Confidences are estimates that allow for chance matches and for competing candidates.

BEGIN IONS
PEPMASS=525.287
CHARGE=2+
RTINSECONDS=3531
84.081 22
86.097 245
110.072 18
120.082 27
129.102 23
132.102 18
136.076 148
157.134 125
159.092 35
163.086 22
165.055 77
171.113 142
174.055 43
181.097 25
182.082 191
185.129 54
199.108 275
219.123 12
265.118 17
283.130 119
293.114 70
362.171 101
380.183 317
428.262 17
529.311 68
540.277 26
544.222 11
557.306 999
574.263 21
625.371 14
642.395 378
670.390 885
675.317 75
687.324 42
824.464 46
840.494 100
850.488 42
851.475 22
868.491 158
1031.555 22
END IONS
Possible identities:
1) RTLGEIPTY 0.95
Modifications: none | Elemental formula: C47H76N12O15 | Theoretical neutral mass: 1048.5553 Da | Matched intensity: 84% | Bonds covered: 5 of 8 | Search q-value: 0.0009 | Protein: U4/U6.U5 tri-snRNP-associated protein 1 (SART1, O43290) | Organism: Homo sapiens | Precursor neutral mass: 1048.559 Da
Labelled peaks: 182.082 [y1], 283.130 [y2], 380.183 [y3], 428.262 [b4], 557.306 [b5], 670.390 [b6], 868.491 [b8], 265.118 [y2-H2O], 362.171 [y3-H2O], 540.277 [b5-NH3], 850.488 [b8-H2O], 529.311 [a5], 642.395 [a6], 840.494 [a8], 171.113 [int LG], 181.097 [int PT-H2O], 199.108 [int PT], 86.097 [immonium L/I], 136.076 [immonium Y]

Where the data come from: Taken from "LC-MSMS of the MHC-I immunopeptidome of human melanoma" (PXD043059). Source organism: Homo sapiens. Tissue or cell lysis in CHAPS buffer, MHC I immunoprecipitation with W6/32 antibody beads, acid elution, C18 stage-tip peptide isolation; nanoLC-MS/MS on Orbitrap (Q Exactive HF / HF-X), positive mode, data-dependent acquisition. Sample conditions: extract: MHC class I immunoprecipitated peptides. Which protease was used? None; the peptides were measured undigested.